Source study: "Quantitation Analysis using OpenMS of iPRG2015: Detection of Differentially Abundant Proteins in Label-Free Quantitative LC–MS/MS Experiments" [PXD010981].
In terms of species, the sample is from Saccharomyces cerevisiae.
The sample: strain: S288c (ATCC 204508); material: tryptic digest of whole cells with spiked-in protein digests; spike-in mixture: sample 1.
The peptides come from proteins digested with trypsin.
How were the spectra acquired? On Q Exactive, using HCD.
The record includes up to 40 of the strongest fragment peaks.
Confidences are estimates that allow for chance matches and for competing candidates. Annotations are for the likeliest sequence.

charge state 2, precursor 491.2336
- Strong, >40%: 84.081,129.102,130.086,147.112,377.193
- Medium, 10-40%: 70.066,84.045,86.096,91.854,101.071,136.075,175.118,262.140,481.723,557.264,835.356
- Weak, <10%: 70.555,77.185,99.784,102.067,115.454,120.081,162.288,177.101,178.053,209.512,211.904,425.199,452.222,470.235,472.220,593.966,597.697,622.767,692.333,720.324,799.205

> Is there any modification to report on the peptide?
No modifications to list.

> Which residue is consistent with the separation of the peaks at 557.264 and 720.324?
Peak-to-peak difference 163.060; matches tyrosine (Y), residue mass 163.063.

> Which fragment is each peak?
70.066 (immonium P), 84.045 (immonium E-H2O), 84.081 (immonium K-NH3), 129.102 (y1-H2O), 130.086 (y1-NH3), 136.075 (immonium Y), 147.112 (y1), 262.140 (y2), 425.199 (y3), 452.222 (b4-H2O), 470.235 (b4), 557.264 (b5), 692.333 (a6), 720.324 (b6), 835.356 (b7)

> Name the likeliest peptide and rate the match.
RSPESYDK 99%

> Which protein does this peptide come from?
Mitochondrial import receptor subunit TOM70 (TOM70, P07213), residues 293 to 300.

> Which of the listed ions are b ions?
b4, b5, b6 and b7.